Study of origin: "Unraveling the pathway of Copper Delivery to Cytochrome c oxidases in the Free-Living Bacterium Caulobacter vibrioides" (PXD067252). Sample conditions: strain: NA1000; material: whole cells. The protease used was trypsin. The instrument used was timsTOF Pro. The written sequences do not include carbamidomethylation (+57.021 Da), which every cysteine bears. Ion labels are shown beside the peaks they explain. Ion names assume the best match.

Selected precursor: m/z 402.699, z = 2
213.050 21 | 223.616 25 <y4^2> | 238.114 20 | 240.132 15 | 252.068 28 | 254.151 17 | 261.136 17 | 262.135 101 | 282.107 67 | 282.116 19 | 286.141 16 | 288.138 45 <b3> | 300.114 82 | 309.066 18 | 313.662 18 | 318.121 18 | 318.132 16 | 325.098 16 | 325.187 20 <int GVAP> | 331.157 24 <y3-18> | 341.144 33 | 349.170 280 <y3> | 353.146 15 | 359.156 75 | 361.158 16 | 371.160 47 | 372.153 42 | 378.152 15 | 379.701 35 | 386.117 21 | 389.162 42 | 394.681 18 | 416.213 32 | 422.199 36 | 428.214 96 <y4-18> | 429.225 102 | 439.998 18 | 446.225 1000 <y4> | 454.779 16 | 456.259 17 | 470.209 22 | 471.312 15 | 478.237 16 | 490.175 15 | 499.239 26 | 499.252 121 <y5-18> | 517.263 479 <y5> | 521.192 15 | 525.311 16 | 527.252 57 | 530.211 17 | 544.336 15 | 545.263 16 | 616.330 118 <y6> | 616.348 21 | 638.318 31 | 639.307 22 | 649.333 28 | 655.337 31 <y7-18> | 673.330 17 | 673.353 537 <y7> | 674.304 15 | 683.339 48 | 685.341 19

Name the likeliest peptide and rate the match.
MGVAPSDK
ID confidence: 0.99
Alternative assignments: none